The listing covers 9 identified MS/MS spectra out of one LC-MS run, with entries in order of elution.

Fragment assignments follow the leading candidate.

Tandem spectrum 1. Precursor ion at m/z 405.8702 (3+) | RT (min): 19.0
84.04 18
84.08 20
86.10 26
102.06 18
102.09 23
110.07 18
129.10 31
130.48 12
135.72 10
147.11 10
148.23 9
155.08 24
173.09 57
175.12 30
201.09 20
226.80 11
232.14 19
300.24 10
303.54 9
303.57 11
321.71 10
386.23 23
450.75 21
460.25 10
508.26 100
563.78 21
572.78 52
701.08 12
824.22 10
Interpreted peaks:
  84.04 immonium E-H2O
  86.10 immonium L/I
  102.06 immonium E
  173.09 a2+
  175.12 y1+
  201.09 b2+
  321.71 y5++
  386.23 y6++
  450.75 y7++
  508.26 y8++
  563.78 y9-H2O++
  572.78 y9++
Likeliest peptide: AEDEERPTLR [firm]

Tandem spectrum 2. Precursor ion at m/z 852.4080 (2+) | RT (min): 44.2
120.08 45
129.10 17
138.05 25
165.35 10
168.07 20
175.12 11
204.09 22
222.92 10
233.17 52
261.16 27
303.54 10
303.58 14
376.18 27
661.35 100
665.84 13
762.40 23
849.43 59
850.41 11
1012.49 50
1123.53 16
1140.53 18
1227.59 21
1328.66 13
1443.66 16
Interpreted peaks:
  120.08 immonium F
  129.10 y1-H2O+
  233.17 a2+
  261.16 b2+
  376.18 b3+
  661.35 y7+
  762.40 y8+
  849.43 y9+
  1012.49 y10+
  1123.53 y11-NH3+
  1140.53 b10+
  1227.59 y12+
  1328.66 y13+
  1443.66 y14+
Likeliest peptide: FLDTSQYSTPGSSSVK [firm]

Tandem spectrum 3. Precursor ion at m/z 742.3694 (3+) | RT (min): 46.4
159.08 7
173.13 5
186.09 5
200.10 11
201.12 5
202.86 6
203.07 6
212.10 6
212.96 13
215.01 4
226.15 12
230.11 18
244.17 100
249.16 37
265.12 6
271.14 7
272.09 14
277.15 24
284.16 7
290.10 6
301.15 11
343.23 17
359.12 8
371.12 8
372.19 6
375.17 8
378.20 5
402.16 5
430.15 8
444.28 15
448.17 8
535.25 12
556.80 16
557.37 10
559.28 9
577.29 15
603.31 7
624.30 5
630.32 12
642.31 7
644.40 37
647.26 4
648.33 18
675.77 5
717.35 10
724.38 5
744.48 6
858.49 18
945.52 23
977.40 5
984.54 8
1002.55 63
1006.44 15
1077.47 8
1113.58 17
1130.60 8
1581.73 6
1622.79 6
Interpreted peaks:
  159.08 internal AS
  173.13 internal SL-CO
  186.09 internal QG
  200.10 internal QA
  201.12 internal SL
  203.07 internal SD
  212.10 internal TQ-H2O
  226.15 y2-H2O+
  230.11 internal TQ
  244.17 y2+
  249.16 a2+
  265.12 internal YT
  271.14 internal QAA
  272.09 internal SSD-H2O
  277.15 b2+
  290.10 internal SSD
  301.15 internal TQA
  343.23 y3+
  372.19 internal TQAA
  378.20 b3+
  402.16 internal DSAQ
  444.28 y4+
  556.80 y11-H2O++
  557.37 y5+
  559.28 b5-H2O+
  577.29 b5+
  630.32 b6-H2O+
  644.40 y6+
  648.33 b6+
  717.35 b7-H2O+
  858.49 y8+
  945.52 y9+
  984.54 y10-H2O+
  1002.55 y10+
  1006.44 b10-H2O+
  1113.58 y11-NH3+
  1130.60 y11+
Likeliest peptide: IYTQAASSDSAQGSDVSLTVPK [firm]

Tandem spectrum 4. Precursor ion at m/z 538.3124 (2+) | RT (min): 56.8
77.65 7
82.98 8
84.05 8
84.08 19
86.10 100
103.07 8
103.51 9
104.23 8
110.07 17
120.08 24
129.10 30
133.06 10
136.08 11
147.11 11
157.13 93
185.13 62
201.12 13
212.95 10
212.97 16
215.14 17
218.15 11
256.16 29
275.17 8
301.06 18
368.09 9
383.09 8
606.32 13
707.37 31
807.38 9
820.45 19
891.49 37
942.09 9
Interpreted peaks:
  84.05 immonium Q-NH3
  84.08 immonium K-NH3
  86.10 immonium L/I
  129.10 y1-H2O+
  147.11 y1+
  157.13 a2+
  185.13 b2+
  215.14 internal LT
  256.16 b3+
  275.17 y2+
  606.32 y5+
  707.37 y6+
  820.45 y7+
  891.49 y8+
Likeliest peptide: ALALTSMLQK [firm]

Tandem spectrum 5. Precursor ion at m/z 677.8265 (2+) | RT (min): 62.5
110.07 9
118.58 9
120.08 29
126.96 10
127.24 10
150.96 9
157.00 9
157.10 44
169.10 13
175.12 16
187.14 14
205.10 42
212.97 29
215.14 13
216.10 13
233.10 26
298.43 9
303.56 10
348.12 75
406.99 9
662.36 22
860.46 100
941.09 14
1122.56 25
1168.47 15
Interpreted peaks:
  120.08 immonium F
  169.10 internal PA
  175.12 y1+
  205.10 a2+
  233.10 b2+
  348.12 b3+
  662.36 y6+
  860.46 y8+
  1122.56 y10+
Likeliest peptide: TMDFPTPATAFR [good]

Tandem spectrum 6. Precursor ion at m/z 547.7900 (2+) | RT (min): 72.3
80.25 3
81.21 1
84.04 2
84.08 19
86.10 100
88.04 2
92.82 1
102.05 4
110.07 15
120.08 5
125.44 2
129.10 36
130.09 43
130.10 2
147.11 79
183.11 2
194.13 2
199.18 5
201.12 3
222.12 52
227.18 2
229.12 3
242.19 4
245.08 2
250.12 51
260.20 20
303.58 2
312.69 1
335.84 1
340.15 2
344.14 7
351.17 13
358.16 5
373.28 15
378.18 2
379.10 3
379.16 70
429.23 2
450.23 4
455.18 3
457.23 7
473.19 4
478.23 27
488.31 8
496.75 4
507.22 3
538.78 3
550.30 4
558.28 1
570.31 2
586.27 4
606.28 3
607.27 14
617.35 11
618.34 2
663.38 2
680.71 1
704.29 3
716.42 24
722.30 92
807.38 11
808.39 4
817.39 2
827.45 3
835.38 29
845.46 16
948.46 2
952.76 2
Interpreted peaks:
  84.04 immonium E-H2O
  84.08 immonium K-NH3
  86.10 immonium L/I
  88.04 immonium D
  102.05 immonium E
  120.08 immonium F
  129.10 y1-H2O+
  130.09 y1-NH3+
  147.11 y1+
  199.18 internal LI-CO
  227.18 internal LI
  242.19 y2-H2O+
  245.08 internal DE
  260.20 y2+
  340.15 internal DEL-H2O
  358.16 internal DEL
  373.28 y3+
  450.23 a4+
  478.23 b4+
  538.78 p-H2O++
  617.35 y5+
  704.29 b6-H2O+
  722.30 b6+
  835.38 b7+
  948.46 b8+
Likeliest peptide: TTFQDELIK [good]

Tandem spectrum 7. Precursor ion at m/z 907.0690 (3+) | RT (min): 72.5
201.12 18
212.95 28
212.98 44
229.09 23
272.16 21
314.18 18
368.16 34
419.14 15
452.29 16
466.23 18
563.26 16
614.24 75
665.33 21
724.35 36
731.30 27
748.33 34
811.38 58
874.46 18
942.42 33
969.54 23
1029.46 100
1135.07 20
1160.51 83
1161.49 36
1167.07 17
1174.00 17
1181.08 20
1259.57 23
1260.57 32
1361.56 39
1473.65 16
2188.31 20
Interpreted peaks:
  229.09 b3+
  419.14 internal STDD
  614.24 internal PSDQAD
  724.35 y6+
  731.30 b8-NH3+
  748.33 b8+
  811.38 y7+
  942.42 y8+
  1029.46 y9+
  1160.51 y10+
  1259.57 y11+
  1260.57 y11+ isotope
  1361.56 b14+
  1473.65 y13+
Likeliest peptide: GGNIGYGEPSDQADVVMSMSTDDFVK [good]

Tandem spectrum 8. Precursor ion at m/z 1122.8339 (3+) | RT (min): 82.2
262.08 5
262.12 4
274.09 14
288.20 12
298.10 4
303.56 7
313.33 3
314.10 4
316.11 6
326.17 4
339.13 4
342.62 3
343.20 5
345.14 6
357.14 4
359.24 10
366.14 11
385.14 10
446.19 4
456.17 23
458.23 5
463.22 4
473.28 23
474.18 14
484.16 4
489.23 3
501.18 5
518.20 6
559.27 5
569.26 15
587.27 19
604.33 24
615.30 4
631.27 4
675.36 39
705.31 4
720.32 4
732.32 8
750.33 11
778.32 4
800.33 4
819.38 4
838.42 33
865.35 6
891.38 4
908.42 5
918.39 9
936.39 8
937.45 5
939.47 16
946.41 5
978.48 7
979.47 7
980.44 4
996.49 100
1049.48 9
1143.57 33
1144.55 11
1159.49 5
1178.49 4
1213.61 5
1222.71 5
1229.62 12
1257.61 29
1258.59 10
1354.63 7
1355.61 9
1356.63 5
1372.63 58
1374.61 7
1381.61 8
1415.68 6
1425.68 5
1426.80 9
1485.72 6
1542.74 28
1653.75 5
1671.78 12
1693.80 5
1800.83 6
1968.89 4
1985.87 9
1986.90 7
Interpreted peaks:
  262.08 internal M[Oxidation]N
  262.12 internal NF
  288.20 y2+
  298.10 internal EEG-H2O
  314.10 b3-H2O+
  316.11 internal EEG
  343.20 internal SAAL
  345.14 internal DSAA
  359.24 y3+
  385.14 b4-H2O+
  456.17 b5-H2O+
  463.22 internal ALYD
  473.28 y4+
  474.18 b5+
  559.27 a6+
  569.26 b6-H2O+
  587.27 b6+
  604.33 y5+
  675.36 y6+
  732.32 b7-H2O+
  750.33 b7+
  838.42 y7+
  865.35 b8+
  918.39 b9-H2O+
  936.39 b9+
  939.47 y8+
  978.48 y9-H2O+
  979.47 y9-NH3+
  996.49 y9+
  1049.48 b10+
  1143.57 y10+
  1178.49 b11-H2O+
  1257.61 y11+
  1354.63 y12-H2O+
  1355.61 y12-NH3+
  1372.63 y12+
  1374.61 b14-CH4SO+
  1381.61 b13+
  1485.72 y13+
  1542.74 y14+
  1653.75 y15-H2O+
  1671.78 y15+
  1800.83 y16+
  1968.89 y18-NH3+
  1985.87 y18+
Likeliest peptide: EDSAALYDAIM[Oxidation]NAGQEEGIDNFGTYAMNALR [firm]

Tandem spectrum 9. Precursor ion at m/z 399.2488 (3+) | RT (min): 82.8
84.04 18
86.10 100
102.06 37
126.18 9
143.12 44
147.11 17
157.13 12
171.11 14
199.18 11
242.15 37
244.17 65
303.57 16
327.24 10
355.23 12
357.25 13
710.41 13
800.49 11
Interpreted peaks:
  84.04 immonium E-H2O
  86.10 immonium L/I
  102.06 immonium E
  143.12 a2+
  147.11 y1+
  171.11 b2+
  242.15 b3+
  244.17 y2+
  327.24 a4+
  355.23 b4+
  357.25 y3+
  710.41 y6-H2O+
Likeliest peptide: GLALLEELLPK [firm]

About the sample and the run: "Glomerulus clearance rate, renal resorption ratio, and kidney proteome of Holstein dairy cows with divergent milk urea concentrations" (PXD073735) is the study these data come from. The sample originates from Bos taurus. Digestion was done with trypsin. For these measurements the instrument was Q Exactive HF.